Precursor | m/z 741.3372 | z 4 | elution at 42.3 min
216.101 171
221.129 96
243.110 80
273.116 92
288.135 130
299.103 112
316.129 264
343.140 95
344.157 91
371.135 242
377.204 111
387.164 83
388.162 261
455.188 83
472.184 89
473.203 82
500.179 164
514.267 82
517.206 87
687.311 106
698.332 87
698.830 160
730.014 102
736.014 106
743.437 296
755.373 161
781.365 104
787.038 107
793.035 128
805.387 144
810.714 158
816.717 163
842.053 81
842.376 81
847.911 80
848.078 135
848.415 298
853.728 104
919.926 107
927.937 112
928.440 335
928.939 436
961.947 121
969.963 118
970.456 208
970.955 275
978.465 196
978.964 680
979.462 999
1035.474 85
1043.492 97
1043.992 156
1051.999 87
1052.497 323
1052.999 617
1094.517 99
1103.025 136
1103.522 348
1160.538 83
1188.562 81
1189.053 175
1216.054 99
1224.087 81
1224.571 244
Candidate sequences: {"SNWEAGNTFTC[+57.0215]SVLHE[+57.0215]GLHNHHTEK": "10%", "SNWEAGNTFTC[+57.0215]SVLHEGLHNH[+57.0215]HTEK": "10%", "SNWEAGNTFTC[+57.0215]SVLHEGLH[+57.0215]NHHTEK": "10%", "SNWEAGNTFTC[+57.0215]SVLH[+57.0215]EGLHNHHTEK": "5%"}
Too few site-determining ions to place the modification firmly.
Peak assignments for the first candidate: 371.14 -> b3-NH3; 377.20 -> y3; 388.16 -> b3; 500.18 -> b4-NH3; 514.27 -> y4; 517.21 -> b4; 698.33 -> y11²⁺; 927.94 -> y15²⁺; 978.47 -> y16²⁺; 1043.49 -> y17-NH3²⁺; 1043.99 -> y17-NH3²⁺ isotope; 1052.00 -> y17²⁺

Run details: The origin of the sample is Mus musculus. Proteins were proteolysed with trypsin. MS2 spectra: HCD, acquired on Q Exactive HF.